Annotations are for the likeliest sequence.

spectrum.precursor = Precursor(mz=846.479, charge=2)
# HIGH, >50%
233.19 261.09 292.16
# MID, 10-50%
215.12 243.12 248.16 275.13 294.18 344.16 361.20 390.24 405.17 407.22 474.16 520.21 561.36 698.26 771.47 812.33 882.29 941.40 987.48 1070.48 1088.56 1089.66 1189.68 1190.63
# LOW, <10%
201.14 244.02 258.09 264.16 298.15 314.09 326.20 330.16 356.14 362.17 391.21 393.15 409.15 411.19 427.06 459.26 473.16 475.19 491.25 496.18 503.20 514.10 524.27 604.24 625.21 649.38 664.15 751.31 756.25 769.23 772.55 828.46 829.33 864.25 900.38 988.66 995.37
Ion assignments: y2+ +TK at 248.16 | y3+ +L at 361.20 | y4+ +I at 474.16 | y5+ +S at 561.36 | y7+ +PI at 771.47 | y8+ +E at 900.38 | y9+ +S at 987.48 | y10+ +T at 1088.56 | y11+ +T at 1189.68 | b2+ +FI at 261.09 | b3+ +E at 390.24 | b4+ +L at 503.20 | b5+ +T at 604.24 | y3-NH3+ at 344.16 | y10-H2O+ at 1070.48 | b2-H2O+ at 243.12 | a2+ at 233.19 | b3+ isotope at 391.21 | y7+ isotope at 772.55 | y9+ isotope at 988.66 | y10+ isotope at 1089.66 | y11+ isotope at 1190.63
Possible sequences: {"FIELTTSEPISILTK": "99%"}
Molecular formula: C78H130N16O25; Calculated mass: 1690.9393 Da; Share of listed intensity explained: 52%; Bonds covered: 11 of 14; Protein: D-alanyl-D-alanine carboxypeptidase DacF (dacF, P38422); Order not fixed by the main ion series: F1-I2, P9-I10, T14-K15

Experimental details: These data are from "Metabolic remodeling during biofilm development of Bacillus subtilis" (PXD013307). The specimen is from Bacillus subtilis subsp. subtilis NCIB 3610 = ATCC 6051 = DSM 10. Conditions of this sample: strain: NCIB 3610; material: pellicle biofilm cells; time: 28 h. Digestion enzyme: trypsin. Acquired with HCD fragmentation. Fragment m/z values are accurate only to about 0.5.